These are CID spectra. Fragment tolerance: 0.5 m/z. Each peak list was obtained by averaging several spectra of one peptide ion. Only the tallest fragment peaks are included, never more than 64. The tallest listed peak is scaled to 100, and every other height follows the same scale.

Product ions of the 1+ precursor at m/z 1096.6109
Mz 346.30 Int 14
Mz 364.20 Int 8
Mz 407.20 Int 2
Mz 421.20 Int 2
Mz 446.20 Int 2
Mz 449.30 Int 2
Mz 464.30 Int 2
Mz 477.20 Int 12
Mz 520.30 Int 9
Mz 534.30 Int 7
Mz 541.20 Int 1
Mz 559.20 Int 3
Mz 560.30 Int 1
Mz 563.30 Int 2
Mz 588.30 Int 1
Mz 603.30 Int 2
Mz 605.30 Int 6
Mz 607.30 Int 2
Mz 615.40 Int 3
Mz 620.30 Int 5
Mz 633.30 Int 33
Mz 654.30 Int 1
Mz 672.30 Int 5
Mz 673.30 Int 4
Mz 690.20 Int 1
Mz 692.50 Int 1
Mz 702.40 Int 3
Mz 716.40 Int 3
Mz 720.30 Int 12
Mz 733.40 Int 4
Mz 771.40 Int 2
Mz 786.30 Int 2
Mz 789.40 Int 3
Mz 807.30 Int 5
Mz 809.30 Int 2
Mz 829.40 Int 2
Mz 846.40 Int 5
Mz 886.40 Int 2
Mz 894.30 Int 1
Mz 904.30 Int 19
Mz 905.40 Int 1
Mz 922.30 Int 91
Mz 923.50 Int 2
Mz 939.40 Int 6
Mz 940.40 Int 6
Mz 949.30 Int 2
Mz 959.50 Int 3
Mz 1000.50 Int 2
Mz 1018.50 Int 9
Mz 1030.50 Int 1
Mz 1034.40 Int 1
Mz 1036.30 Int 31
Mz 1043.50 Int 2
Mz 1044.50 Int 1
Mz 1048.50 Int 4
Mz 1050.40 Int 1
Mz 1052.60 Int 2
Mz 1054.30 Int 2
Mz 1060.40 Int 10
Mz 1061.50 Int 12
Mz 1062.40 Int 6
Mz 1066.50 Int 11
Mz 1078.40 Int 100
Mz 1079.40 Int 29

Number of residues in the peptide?
Number of residues: 10.

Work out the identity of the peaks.
  477.20 b4
  633.30 b6 +GV
  720.30 b7 +S
  922.30 b9 +SD
  789.40 b8-18
  904.30 b9-18
  1078.40 p-18
  905.40 b9-18 13C

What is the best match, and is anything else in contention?
HLIIGVSSDR
Match confidence: 99%

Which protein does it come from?
ATP synthase F(1) complex subunit gamma, mitochondrial (Atp5f1c, P35435), residues 66 to 75.